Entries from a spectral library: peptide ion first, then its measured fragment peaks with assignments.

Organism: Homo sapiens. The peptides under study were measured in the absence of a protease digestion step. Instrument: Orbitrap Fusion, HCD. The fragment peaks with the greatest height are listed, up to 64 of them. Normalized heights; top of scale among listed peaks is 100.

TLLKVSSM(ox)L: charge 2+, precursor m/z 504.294
84.044 : 8
84.081 : 17 K-NH3 immonium
86.096 : 73 L/I immonium
101.071 : 10
110.071 : 7
118.086 : 6
120.081 : 8
129.102 : 26
132.102 : 19 y1
136.075 : 6
143.118 : 8
155.118 : 3
157.133 : 4
166.086 : 20
171.113 : 3
173.128 : 12
173.487 : 3
187.144 : 100 a2
189.123 : 4
197.128 : 3 b2-H2O
199.180 : 6
201.123 : 4
215.139 : 51 b2
229.155 : 4
235.075 : 4 int SM(ox)
242.186 : 6 int LK
247.111 : 8
276.156 : 3
279.138 : 6 y2
284.161 : 3
300.063 : 4
328.223 : 7 b3
341.255 : 3 int LKV
366.168 : 8 y3
424.222 : 3
429.742 : 6 b8-H2O²⁺
437.202 : 4
438.747 : 10 b8²⁺
450.234 : 3
453.202 : 3 y4
463.289 : 3
472.295 : 17 p-CH4SO²⁺
488.272 : 3 y5-CH4SO
495.289 : 5 p-H2O²⁺
536.270 : 5
552.270 : 5 y5
555.387 : 6 b5
580.347 : 3
598.357 : 6
616.366 : 5 y6-CH4SO
626.323 : 3
642.419 : 7 b6
644.345 : 3
662.354 : 5 y6-H2O
663.297 : 8
680.365 : 13 y6
711.440 : 7 b7-H2O
729.451 : 17 b7
762.363 : 44
775.439 : 3 y7-H2O
793.449 : 73 y7
807.358 : 4
875.427 : 3
876.486 : 12 b8
Conf.: confident